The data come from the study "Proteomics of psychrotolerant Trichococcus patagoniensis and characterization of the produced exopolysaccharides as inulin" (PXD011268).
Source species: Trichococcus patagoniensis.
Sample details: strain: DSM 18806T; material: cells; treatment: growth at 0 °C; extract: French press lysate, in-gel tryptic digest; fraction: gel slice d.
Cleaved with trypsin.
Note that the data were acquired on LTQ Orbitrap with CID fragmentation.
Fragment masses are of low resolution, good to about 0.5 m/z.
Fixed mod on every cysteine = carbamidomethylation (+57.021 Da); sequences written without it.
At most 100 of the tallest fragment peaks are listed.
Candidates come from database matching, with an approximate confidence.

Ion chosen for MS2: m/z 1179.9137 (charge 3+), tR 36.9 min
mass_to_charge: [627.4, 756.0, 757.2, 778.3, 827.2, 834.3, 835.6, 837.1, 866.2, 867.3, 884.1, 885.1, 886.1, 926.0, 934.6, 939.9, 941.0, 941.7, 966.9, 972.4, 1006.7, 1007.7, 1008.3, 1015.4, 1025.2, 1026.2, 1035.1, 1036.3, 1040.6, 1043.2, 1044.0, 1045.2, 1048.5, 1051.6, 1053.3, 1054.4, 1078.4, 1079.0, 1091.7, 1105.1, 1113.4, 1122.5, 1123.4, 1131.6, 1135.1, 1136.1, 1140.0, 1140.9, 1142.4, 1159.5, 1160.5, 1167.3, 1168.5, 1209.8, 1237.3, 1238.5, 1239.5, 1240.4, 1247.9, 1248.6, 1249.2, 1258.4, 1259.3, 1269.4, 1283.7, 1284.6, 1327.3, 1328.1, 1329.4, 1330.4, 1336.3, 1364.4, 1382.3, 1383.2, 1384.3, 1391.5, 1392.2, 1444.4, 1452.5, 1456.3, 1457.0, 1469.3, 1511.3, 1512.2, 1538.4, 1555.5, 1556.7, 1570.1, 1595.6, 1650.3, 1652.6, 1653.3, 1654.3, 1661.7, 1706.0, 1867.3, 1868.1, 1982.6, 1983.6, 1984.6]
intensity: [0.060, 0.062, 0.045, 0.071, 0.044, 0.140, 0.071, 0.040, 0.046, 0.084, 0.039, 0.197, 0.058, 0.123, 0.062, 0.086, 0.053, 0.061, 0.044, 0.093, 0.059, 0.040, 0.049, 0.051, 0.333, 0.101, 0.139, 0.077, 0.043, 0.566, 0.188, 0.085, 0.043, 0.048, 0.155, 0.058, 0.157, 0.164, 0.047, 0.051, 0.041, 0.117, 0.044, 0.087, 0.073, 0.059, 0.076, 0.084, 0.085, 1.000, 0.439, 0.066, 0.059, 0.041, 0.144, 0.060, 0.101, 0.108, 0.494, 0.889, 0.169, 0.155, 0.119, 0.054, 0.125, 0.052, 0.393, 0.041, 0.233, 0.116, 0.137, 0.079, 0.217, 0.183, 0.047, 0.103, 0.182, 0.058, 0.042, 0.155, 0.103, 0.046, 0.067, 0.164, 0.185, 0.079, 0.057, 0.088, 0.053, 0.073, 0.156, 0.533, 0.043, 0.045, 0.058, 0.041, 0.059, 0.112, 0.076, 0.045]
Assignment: (pyro)-QKCVQEESAPEISGNQVDLLAVPLDKQDNDSK
Estimated probability: 0.99
Modified residues: cyclisation to pyroglutamate on the N-terminus
Elemental formula: C148H241N41O57S
Mass error: +7.1 ppm
Protein's organism: Trichococcus patagoniensis
Measured neutral mass: 3536.719 Da
Residues whose order the peaks leave open: Q1-C3, V4-Q5, P10-E11, G14-D18, P23-D25, K26-D28, N29-D30, S31-K32
Fragment assignments: 756.0 (b6), 778.3 (y14++), 834.3 (y7), 867.3 (b7-H2O), 972.4 (b8), 1025.2 (b9-H2O), 1026.2 (b9-H2O M+1), 1035.1 (y19++), 1043.2 (b9), 1048.5 (b19++), 1079.0 (y20++), 1135.1 (y21++), 1140.9 (b21++), 1159.5 (y10), 1160.5 (y10 M+1), 1240.4 (y11-H2O), 1248.6 (y23++), 1258.4 (y11), 1259.3 (y11 M+1), 1269.4 (b11), 1283.7 (y24++), 1327.3 (y25++), 1329.4 (y12), 1330.4 (y12 M+1), 1364.4 (b12-H2O), 1382.3 (b12), 1383.2 (b12 M+1), 1391.5 (y26++), 1452.5 (b13-NH3), 1456.3 (y27++), 1469.3 (b13), 1538.4 (b28++), 1570.1 (y29++), 1653.3 (b30++), 1982.6 (b18), 1983.6 (b18 M+1)